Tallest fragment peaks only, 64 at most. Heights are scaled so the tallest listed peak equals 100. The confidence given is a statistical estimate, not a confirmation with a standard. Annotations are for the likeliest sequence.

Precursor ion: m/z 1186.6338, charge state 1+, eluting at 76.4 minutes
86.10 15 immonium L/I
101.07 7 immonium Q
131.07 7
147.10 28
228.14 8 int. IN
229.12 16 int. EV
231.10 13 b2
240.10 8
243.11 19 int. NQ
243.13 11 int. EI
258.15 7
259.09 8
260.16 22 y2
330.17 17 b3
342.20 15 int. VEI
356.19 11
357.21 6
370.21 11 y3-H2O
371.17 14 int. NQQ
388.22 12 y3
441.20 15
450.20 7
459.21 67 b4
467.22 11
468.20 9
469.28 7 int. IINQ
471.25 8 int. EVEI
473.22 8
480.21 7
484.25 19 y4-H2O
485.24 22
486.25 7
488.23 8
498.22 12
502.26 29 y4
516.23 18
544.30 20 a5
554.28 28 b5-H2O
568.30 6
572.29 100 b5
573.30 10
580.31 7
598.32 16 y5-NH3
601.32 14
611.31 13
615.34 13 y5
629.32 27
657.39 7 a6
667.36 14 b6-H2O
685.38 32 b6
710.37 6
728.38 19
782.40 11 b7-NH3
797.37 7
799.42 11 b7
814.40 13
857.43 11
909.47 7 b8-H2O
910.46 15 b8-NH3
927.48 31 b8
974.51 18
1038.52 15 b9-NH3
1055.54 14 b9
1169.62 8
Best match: TEVEIINQQL (prob. 99%)
Modified residues: none
Formula: C51H87N13O19
Share of listed intensity explained: 64%
Bonds covered: 8 of 9
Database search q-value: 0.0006
Protein's organism: Homo sapiens
Measured neutral mass: 1185.627 Da

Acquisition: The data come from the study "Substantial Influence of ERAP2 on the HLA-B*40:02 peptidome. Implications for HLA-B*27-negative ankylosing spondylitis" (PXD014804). The origin of the sample is Homo sapiens. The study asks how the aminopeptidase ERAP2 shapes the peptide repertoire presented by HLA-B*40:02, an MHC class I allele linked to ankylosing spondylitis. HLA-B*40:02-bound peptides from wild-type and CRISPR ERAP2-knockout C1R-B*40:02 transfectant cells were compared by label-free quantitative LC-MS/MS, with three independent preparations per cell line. Recorded for this sample: strain: HMy2.C1R transfected with HLA-B*40:02; material: B lymphoblastoid cells; extract: HLA class I-bound peptides (W6/32 immunoaffinity, acid elution). Data were acquired on peptides that had not been treated with a protease. The measurements used Q Exactive as the mass spectrometer and HCD for fragmentation.